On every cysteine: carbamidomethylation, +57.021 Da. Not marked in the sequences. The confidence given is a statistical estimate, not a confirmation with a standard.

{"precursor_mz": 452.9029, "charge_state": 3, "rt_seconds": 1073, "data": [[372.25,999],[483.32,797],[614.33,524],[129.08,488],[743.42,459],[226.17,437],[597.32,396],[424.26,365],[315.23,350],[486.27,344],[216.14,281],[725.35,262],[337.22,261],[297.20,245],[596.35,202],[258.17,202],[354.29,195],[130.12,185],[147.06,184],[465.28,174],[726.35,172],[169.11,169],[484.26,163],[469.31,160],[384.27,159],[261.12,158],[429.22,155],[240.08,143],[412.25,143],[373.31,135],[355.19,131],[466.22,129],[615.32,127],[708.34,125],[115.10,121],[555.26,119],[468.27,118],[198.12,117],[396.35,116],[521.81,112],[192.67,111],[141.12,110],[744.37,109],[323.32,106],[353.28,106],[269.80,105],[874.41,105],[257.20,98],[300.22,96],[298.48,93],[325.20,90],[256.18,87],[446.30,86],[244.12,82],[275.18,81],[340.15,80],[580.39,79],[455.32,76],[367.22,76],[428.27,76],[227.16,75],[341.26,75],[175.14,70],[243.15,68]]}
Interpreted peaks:
147.06: y1 +K
275.18: y2 +Q
486.27: y4 +NP
874.41: y7 +MEQ
521.81: y9++ +PA
424.26: y11+++ +KV
216.14: b2 +SK
315.23: b3 +V
412.25: b4 +P
483.32: b5 +A
129.08: y1-H2O
257.20: y2-H2O
258.17: y2-NH3
468.27: y4-H2O
198.12: b2-H2O
297.20: b3-H2O
465.28: b5-H2O
384.27: a4
455.32: a5
596.35: y5-H2O or b6-H2O
614.33: y5 or b6
725.35: b7-H2O or y6-H2O
743.42: y6 or b7
484.26: b5 iso1
Leading candidate: SKVPAMEQNPQK (confidence 0.99)
Formula: C57H97N17O19S
Calculated monoisotopic mass: 1355.6867 Da
Matched intensity: 49%
Stretches of unproven order: M6-Q8, N9-P10

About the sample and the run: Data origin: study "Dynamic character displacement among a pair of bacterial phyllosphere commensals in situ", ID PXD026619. Species in the dataset: Rhizobium sp. Leaf68 and Sphingomonas sp. Leaf257. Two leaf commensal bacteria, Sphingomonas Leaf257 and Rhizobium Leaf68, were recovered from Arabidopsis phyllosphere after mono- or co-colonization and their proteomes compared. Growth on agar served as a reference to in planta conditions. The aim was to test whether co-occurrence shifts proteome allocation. Digestion was done with trypsin. For these measurements the instrument was Orbitrap Fusion and fragmentation was done by HCD. Low-resolution MS/MS; allow 0.5 m/z on fragment masses.